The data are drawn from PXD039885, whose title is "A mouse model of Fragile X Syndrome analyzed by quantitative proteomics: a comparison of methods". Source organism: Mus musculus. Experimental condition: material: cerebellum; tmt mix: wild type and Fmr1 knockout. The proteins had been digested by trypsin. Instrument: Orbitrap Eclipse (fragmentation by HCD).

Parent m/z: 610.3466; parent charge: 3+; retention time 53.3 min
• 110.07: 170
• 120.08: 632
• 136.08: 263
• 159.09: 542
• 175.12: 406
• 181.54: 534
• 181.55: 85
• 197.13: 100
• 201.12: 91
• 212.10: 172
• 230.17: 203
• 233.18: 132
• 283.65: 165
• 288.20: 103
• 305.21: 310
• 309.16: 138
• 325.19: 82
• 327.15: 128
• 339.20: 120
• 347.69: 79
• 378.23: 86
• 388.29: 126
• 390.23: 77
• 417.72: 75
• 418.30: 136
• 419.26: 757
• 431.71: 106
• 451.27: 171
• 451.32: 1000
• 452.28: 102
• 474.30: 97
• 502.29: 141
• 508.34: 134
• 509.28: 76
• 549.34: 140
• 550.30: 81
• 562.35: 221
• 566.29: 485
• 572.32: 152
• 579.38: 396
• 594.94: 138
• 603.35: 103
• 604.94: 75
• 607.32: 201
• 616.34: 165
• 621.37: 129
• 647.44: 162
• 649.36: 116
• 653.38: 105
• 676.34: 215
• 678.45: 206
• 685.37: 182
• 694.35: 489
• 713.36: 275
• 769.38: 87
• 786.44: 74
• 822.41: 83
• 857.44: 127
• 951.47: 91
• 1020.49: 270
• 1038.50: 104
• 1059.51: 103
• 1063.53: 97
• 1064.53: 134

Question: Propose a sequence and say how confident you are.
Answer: (+304.21)-NMGSWASLVQK(+304.21)
Conf.: firm, 99%
Not ruled out: none found

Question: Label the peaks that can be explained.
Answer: 451.32 -> y1, 579.38 -> y2, 678.45 -> y3, 419.26 -> b1, 550.30 -> b2, 607.32 -> b3, 694.35 -> b4, 951.47 -> b6, 1038.50 -> b7, 562.35 -> y2-NH3, 603.35 -> y8-NH3++, 676.34 -> b4-H2O, 1020.49 -> b7-H2O, 159.09 -> immonium W, 305.21 -> cleaved tag

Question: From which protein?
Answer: Bromodomain-containing protein 4 (Brd4, Q9ESU6), residues 1234 to 1244.

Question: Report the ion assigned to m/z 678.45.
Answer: For m/z 678.45, the assignment is y3: the last 3 residues (VQK), charge 1+.